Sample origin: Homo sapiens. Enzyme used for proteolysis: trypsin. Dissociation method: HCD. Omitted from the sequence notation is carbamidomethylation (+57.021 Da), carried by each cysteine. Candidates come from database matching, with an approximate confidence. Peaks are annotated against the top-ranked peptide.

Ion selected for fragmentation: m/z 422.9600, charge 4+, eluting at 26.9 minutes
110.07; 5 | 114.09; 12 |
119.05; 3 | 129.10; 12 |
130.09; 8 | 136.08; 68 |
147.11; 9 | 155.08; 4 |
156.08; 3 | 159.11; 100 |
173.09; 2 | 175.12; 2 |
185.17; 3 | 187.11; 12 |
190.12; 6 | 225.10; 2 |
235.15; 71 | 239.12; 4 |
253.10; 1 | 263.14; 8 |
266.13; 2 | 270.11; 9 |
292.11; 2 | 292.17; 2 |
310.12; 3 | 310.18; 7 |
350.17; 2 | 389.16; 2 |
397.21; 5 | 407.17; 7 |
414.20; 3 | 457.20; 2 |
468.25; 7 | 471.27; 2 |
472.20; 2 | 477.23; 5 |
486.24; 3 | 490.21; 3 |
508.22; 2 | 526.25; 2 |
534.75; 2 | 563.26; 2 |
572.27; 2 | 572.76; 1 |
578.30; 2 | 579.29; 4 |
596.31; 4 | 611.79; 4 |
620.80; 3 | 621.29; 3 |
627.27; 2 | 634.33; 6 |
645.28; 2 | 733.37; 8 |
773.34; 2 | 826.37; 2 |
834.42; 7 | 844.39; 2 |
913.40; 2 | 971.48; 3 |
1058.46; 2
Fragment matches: {"y1 +K": 147.11, "y2 +Y": 310.18, "y3 +S": 397.21, "y4 +A": 468.25, "y5 +Q": 596.31, "y6 +H": 733.37, "y7 +T": 834.42, "y8 +H": 971.48, "y8++": 486.24, "y10++ +GN[Deamidated]": 572.27, "y11++ +P": 620.80, "y11+++": 414.20, "b2 +SV": 187.11, "b3 +Y": 350.17, "y1-H2O": 129.10, "y1-NH3": 130.09, "y2-H2O": 292.17, "y5-H2O": 578.30, "y5-NH3": 579.29, "y8-H2O++": 477.23, "y9-H2O++": 534.75, "y10-H2O++": 563.26, "y11-H2O++": 611.79, "a2": 159.11, "internal PG": 155.08, "internal N[Deamidated]H-CO": 225.10, "internal VY-CO": 235.15, "internal HT": 239.12, "internal N[Deamidated]H": 253.10, "internal VY": 263.14, "internal HQ": 266.13, "internal PGN[Deamidated]": 270.11, "internal GN[Deamidated]H": 310.12, "internal PGN[Deamidated]H": 407.17, "internal PGN[Deamidated]HTH": 645.28, "imm H": 110.07, "imm Y": 136.08, "y11++ iso1": 621.29}
Candidate: SVYVPGN[Deamidated]HTHQASYK
Confidence in the match: firm, 98%
Modified residues: deamidation on N7
Molecular formula: C75H109N21O24
Theoretical neutral mass: 1687.7954 Da
Share of listed intensity explained: 86%
Neutral mass: 1687.811 Da
Stretches of unproven order: S1-V2, G6-N7